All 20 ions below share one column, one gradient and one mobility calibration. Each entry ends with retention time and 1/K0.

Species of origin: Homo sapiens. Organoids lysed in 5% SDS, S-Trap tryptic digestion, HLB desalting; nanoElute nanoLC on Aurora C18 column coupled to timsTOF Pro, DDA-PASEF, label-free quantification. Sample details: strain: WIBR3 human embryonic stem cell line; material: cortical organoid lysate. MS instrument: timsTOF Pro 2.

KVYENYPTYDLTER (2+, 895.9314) RT 38.0 min; 1/K0 = 1.049
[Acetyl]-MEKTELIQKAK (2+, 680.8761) RT 25.1 min; 1/K0 = 0.968
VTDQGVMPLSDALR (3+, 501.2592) RT 20.1 min; 1/K0 = 0.783
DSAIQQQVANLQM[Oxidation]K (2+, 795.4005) RT 41.3 min; 1/K0 = 0.987
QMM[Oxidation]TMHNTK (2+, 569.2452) RT 2.7 min; 1/K0 = 0.845
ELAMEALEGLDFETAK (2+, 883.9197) RT 74.5 min; 1/K0 = 1.039
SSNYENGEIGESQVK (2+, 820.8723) RT 21.8 min; 1/K0 = 1.006
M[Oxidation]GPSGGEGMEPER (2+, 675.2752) RT 12.7 min; 1/K0 = 0.884
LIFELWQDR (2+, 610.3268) RT 69.5 min; 1/K0 = 0.886
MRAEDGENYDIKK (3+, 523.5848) RT 11.6 min; 1/K0 = 0.791
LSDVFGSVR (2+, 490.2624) RT 38.6 min; 1/K0 = 0.786
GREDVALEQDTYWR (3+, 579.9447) RT 42.5 min; 1/K0 = 0.792
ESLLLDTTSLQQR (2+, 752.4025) RT 53.3 min; 1/K0 = 0.993
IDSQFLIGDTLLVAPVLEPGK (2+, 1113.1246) RT 96.0 min; 1/K0 = 1.225
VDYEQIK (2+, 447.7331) RT 19.0 min; 1/K0 = 0.767
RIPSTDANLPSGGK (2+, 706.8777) RT 19.7 min; 1/K0 = 0.937
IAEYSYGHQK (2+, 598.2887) RT 9.2 min; 1/K0 = 0.900
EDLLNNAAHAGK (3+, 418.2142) RT 19.6 min; 1/K0 = 0.721
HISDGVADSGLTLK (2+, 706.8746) RT 35.3 min; 1/K0 = 0.951
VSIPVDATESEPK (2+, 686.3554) RT 36.9 min; 1/K0 = 0.942